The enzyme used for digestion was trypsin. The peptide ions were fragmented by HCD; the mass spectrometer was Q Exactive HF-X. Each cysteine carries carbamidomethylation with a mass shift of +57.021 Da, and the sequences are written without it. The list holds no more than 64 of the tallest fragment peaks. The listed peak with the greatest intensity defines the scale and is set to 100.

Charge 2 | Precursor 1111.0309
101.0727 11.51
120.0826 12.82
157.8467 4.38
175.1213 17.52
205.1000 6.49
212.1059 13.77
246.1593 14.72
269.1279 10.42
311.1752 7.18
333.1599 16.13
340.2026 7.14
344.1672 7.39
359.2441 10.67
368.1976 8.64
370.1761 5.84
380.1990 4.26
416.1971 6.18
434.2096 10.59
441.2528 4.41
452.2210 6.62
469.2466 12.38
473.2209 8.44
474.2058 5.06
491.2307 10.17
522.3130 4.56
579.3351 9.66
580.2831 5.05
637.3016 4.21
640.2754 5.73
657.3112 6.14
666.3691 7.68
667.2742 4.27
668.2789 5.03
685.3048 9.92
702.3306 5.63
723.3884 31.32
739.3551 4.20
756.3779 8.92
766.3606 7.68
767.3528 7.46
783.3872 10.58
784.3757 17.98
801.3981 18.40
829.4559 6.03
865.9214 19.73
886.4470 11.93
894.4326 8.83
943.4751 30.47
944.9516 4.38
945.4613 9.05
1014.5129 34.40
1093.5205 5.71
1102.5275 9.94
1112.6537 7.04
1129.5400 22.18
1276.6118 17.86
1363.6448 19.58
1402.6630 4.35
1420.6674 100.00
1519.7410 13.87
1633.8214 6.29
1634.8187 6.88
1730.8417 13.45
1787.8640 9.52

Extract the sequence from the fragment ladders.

Precursor neutral mass is 2220.047 Da (m/z 1111.0309, charge state 2+).

Series: y; read from: C-terminus; start: water plus a proton (19.018):
y1 175.1213: +156.1035 = R
y2 246.1593: +71.0380 = A
y3 359.2441: +113.0848 = L/I
y4 522.3130: +163.0689 = Y
y5 579.3351: +57.0221 = G
y6 666.3691: +87.0340 = S
y7 723.3884: +57.0193 = G
y8 886.4470: +163.0586 = Y
y9 943.4751: +57.0281 = G
y10 1014.5129: +71.0378 = A
y11 1129.5400: +115.0271 = D
y12 1276.6118: +147.0718 = F
y13 1363.6448: +87.0330 = S
y14 1420.6674: +57.0226 = G
y15 1519.7410: +99.0736 = V
y17 1730.8417: +211.1007 = perhaps N + P (order unknown)
y18 1787.8640: +57.0223 = G
From the final y ion to the whole peptide (MH+): 433.19 = an unresolved gap

b ladder (N-terminus first), start = proton (1.007):
b2 205.1000: +204.0927 = perhaps F + G (order unknown)
b3 333.1599: +128.0599 = Q
b4 434.2096: +101.0497 = T
b5 491.2307: +57.0211 = G
b7 702.3306: +211.0999 = perhaps N + P (order unknown)
b8 801.3981: +99.0675 = V
b10 945.4613: +144.0632 = perhaps G + S (order unknown)

That gives <204.0927>QTG<211.0999>VGSFDAGYGSGYLAR; these steps do not settle the rest. L = Leu or Ile.

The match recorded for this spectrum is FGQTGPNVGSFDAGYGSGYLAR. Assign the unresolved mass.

- FG: calculated 204.090, observed 204.0927
- PN: calculated 211.096, observed 211.0999
Peptide mass: 2220.024 Da (calculated).

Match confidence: 99%
Assignments:
175.1213 y1
246.1593 y2
359.2441 y3
522.3130 y4
579.3351 y5
666.3691 y6
723.3884 y7
886.4470 y8
943.4751 y9
1014.5129 y10
1129.5400 y11
1276.6118 y12
1363.6448 y13
1420.6674 y14
1519.7410 y15
1730.8417 y17
865.9214 y17++
1787.8640 y18
894.4326 y18++
944.9516 y19++
205.1000 b2
333.1599 b3
434.2096 b4
491.2307 b5
702.3306 b7
801.3981 b8
945.4613 b10
1402.6630 y14-H2O
416.1971 b4-H2O
473.2209 b5-H2O
474.2058 b5-NH3
685.3048 b7-NH3
783.3872 b8-H2O
784.3757 b8-NH3
1102.5275 p-NH3++
212.1059 int(PN)
269.1279 int(GPN)
311.1752 int(PNV)
368.1976 int(GPNV)
370.1761 int(TGPN)
101.0727 immonium Q
120.0826 immonium F